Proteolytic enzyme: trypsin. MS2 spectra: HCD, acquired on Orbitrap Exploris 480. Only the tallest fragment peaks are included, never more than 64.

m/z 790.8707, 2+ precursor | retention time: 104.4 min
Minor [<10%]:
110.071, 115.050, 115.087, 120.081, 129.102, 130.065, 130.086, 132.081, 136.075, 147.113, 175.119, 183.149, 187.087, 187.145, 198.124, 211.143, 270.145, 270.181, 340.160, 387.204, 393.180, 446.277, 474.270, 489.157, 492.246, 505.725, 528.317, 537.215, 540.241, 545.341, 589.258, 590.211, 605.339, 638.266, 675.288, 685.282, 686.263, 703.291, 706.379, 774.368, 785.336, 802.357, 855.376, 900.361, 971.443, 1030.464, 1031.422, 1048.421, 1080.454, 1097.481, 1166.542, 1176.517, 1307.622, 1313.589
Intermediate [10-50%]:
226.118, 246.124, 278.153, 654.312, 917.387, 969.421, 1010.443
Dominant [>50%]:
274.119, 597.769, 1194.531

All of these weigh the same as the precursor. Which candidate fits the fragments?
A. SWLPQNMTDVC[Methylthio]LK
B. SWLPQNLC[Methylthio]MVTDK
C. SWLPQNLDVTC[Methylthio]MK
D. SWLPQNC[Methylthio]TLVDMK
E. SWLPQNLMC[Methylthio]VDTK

Candidate D, SWLPQNC[Methylthio]TLVDMK. b and y ions matched: 10 for A, 10 for B, 11 for C, 15 for D and 10 for E.

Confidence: confident, 99%
Ions assigned: {"b2": 274.12, "y10": 1194.53, "y10++": 597.77, "a2": 246.12, "y8": 969.42, "y2": 278.15, "y11++": 654.31, "internal PQ": 226.12, "y10-NH3++": 589.26, "y9": 1097.48, "y1": 147.11, "y3": 393.18, "y11": 1307.62, "b3": 387.20, "y1-H2O": 129.10, "internal PQNC[Methylthio]TL": 703.29, "y7": 855.38, "y4": 492.25, "internal PQN": 340.16, "y6": 706.38, "y5": 605.34, "y9-NH3": 1080.45, "internal LP-CO": 183.15, "internal PQ-CO": 198.12, "y10-H2O": 1176.52, "internal PQNC[Methylthio]": 489.16, "internal LP": 211.14, "y9-H2O++": 540.24, "y1-NH3": 130.09}